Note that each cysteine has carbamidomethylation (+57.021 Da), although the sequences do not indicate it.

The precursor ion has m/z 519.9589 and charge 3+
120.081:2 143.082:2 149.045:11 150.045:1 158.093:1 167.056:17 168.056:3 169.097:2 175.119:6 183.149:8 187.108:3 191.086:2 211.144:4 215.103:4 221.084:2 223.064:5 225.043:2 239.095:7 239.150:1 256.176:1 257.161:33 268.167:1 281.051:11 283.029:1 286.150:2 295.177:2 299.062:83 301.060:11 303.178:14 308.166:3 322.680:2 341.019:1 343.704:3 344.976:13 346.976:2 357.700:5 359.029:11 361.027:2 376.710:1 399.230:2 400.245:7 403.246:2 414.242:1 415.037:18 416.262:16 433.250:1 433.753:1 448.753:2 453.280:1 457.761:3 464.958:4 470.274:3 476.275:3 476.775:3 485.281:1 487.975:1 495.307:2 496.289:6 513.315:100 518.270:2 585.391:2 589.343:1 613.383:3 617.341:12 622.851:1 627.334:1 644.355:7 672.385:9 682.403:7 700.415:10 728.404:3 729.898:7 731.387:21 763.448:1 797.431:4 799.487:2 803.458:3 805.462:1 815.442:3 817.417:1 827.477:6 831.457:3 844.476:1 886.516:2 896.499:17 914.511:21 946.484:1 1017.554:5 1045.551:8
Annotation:
120.081 → imm(F)
158.093 → y(1)-17
175.119 → y(1)
183.149 → int. PL-28
187.108 → a(2)
211.144 → int. PL
215.103 → b(2)
256.176 → int. VR
257.161 → y(5)^2+
268.167 → int. PLG
286.150 → y(3)-17
303.178 → y(3)
322.680 → y(6)^2+
357.700 → b(6)^2+
403.246 → int. VRF
414.242 → b(7)^2+
416.262 → y(4)
448.753 → b(8)-18^2+
457.761 → b(8)^2+
470.274 → b(4)
496.289 → y(5)-17
513.315 → y(5)
518.270 → int. DVRF
589.343 → a(5)
617.341 → b(5)
622.851 → y(11)^2+
627.334 → y(6)-17
644.355 → y(6)
672.385 → y(12)^2+
729.898 → y(13)^2+
731.387 → y(7)
799.487 → a(7)
827.477 → b(7)
844.476 → y(8)
886.516 → a(8)
896.499 → b(8)-18
914.511 → b(8)
1017.554 → a(9)
1045.551 → b(9)
Call: VDVRFPLSMPLGAR 99%
Formula: C70H116N20O18S; Precursor mass error: +3.3 ppm; Share of listed intensity explained: 55%; Observed mass: 1556.855 Da; Order taken from the database: G12-A13

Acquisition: The sample comes from Homo sapiens. Proteolysis was carried out with trypsin. MS/MS fragmentation: HCD.